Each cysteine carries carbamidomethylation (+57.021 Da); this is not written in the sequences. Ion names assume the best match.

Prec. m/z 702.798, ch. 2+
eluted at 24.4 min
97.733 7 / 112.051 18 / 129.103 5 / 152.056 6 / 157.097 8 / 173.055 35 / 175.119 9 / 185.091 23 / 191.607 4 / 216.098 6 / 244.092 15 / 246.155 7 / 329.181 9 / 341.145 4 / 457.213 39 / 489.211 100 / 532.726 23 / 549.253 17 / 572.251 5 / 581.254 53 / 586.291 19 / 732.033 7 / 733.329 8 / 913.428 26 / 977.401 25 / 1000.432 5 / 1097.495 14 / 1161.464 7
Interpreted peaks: {"175.119": "y1+ +R", "246.155": "y2+ +A", "586.291": "y5+ +PNE", "733.329": "y6+ +M(ox)", "489.211": "y8++ +PM(ox)", "532.726": "y9++ +S", "581.254": "y10++ +P", "173.055": "b2+ +DG", "244.092": "b3+ +A", "341.145": "b4+ +P", "457.213": "y8-CH4SO++", "1097.495": "y10-CH4SO+", "549.253": "y10-CH4SO++", "572.251": "y10-H2O++", "216.098": "a3+", "157.097": "internal-PS-CO", "185.091": "internal-PS"}
Peptide: DGAPSPM(ox)M(ox)PNEAR
Conf.: 0.99
Other candidates: none close
Modified residues: oxidation on M7 and oxidation on M8
Formula: C55H89N17O22S2
Explained intensity: 76%
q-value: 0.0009
From protein: DNA-directed RNA polymerase II subunit RPB2 (POLR2B, P30876)
Measured neutral mass: 1403.581 Da
Order not shown by the fragments: D1-G2, P6-M7, P9-E11

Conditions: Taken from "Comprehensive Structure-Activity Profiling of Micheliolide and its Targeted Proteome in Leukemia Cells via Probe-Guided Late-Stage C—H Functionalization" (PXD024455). The sample is from Homo sapiens. Sample conditions: strain: M9-ENL1; material: cell lysate; extract: neutravidin pull-down with biotinylated micheliolide probe. Proteolysis was carried out with trypsin. Setup: Q Exactive Plus, HCD.